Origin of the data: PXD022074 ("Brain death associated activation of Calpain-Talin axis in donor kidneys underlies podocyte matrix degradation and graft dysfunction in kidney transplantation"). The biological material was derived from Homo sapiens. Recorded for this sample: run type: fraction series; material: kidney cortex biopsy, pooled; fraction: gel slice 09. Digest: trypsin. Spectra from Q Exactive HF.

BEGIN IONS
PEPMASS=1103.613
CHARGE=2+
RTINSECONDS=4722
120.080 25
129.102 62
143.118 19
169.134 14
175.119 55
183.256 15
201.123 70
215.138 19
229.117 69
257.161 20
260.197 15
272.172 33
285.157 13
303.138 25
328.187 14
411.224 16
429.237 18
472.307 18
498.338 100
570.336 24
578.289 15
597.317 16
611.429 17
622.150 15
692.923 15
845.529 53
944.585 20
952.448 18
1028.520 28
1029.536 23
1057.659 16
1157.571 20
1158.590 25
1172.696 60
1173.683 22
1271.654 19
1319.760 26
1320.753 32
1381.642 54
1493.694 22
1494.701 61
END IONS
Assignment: DIVTESNKFDLVSFIPLLR
How sure: near certain, 99%
Modifications: none | Formula: C102H164N24O30 | Calculated mass: 2205.2045 Da | Share of listed intensity explained: 48% | From protein: Protein VAC14 homolog (VAC14, Q08AM6) | Taxon: Homo sapiens | Residues whose order the peaks leave open: D1-I2, E5-K8, S13-F14, P16-L18
Fragment annotation:
| m/z | ion |
|---|---|
| 175.119 | y(1) |
| 498.338 | y(4) |
| 611.429 | y(5) |
| 845.529 | y(7) |
| 944.585 | y(8) |
| 1057.659 | y(9) |
| 1172.696 | y(10) |
| 1319.760 | y(11) |
| 229.117 | b(2) |
| 328.187 | b(3) |
| 429.237 | b(4) |
| 411.224 | b(4)-H2O |
| 201.123 | a(2) |
| 120.080 | Imm-F |
| 1320.753 | y(11) iso1 |